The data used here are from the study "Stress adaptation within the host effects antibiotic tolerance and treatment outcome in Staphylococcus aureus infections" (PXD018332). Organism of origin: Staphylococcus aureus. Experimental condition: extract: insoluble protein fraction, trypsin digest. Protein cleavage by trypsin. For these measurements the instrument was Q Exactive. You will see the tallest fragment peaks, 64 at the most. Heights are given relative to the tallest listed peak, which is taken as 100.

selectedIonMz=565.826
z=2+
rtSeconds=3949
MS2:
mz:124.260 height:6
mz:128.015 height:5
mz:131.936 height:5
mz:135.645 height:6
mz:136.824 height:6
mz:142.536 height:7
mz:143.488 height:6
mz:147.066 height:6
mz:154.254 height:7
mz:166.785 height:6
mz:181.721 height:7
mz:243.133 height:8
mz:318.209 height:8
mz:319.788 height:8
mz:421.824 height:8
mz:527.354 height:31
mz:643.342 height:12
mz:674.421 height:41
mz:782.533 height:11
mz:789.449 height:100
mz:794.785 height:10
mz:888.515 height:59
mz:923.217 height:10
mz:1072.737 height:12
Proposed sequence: ELVDFPALVK, 90%
Mods: none | Formula: C54H87N11O15 | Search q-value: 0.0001 | From protein: Dihydroorotase (pyrC, P65905) | Residues: 132-141 | Species: Staphylococcus aureus | Order not fixed by the main ion series: E1-L2, P6-K10
Explained peaks:
- y5+, 527.354
- y6+, 674.421
- y7+, 789.449
- y8+, 888.515
- b2+, 243.133